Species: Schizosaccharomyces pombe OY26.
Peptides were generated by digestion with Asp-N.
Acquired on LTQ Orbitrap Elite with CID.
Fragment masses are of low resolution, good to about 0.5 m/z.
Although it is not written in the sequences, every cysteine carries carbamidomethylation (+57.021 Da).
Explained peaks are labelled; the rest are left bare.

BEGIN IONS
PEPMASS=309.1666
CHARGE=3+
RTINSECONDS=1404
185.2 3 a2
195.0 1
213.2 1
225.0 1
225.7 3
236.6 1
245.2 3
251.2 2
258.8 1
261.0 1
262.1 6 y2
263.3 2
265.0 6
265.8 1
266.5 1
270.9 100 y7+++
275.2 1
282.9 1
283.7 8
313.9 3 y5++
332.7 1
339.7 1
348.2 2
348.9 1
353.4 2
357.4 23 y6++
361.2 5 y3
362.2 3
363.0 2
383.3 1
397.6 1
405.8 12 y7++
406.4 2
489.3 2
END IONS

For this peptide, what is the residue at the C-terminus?
R, arginine.

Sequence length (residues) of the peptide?
Peptide length = 8 residues.

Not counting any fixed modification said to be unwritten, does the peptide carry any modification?
The answer is no.

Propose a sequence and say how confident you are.
DPSHKVSR
Estimated confidence: near certain
Next best: none close